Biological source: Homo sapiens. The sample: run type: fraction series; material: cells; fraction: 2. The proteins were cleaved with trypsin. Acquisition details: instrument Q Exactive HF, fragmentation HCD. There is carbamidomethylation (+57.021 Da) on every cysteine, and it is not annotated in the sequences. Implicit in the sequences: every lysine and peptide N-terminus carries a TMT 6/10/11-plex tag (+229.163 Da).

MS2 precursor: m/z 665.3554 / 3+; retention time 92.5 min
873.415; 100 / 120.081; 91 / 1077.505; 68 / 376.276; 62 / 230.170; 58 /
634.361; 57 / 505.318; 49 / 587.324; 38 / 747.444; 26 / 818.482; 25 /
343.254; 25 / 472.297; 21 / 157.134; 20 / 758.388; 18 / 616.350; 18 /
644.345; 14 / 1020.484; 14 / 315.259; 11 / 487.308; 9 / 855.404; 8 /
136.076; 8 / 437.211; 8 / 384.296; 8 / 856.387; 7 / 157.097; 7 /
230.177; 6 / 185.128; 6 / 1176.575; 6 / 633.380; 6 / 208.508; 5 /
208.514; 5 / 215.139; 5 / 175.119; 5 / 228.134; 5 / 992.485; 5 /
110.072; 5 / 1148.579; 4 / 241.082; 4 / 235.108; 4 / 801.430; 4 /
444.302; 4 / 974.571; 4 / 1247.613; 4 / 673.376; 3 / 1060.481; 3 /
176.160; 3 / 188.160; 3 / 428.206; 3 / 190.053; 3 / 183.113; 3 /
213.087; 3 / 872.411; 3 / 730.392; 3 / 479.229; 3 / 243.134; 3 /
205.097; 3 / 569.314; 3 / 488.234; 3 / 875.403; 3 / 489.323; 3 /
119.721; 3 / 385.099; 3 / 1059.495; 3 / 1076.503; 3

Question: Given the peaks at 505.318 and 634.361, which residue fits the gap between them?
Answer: Difference 129.043, in line with glutamine (Q) with deamidation (residue mass 129.043).

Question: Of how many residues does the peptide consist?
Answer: It has 14 residues.

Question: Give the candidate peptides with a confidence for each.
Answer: IEDGNDFGVAIQ[Deamidated]EK (99%)

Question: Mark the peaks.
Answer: 120.08 [imm(F)]; 157.10 [int GV]; 157.13 [int AI-28]; 185.13 [int AI]; 205.10 [int FG]; 215.14 [int IQ[Deamidated]-28]; 228.13 [int GVA]; 230.17 [whole tag]; 243.13 [int IQ[Deamidated]]; 315.26 [a1]; 343.25 [b1]; 376.28 [y1]; 444.30 [a2]; 472.30 [b2]; 487.31 [y2-18]; 505.32 [y2]; 569.31 [b3-18]; 587.32 [b3]; 616.35 [y3-18]; 634.36 [y3]; 644.35 [b4]; 730.39 [a5]; 747.44 [y4]; 758.39 [b5]; 818.48 [y5]; 855.40 [b6-18]; 856.39 [b6-17]; 873.42 [b6]; 974.57 [y7]; 992.49 [a7]; 1020.48 [b7]; 1059.50 [b8-18]; 1060.48 [b8-17]; 1077.51 [b8]; 1148.58 [a9]; 1176.58 [b9]; 1247.61 [b10]

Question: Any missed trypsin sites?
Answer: Count: 0.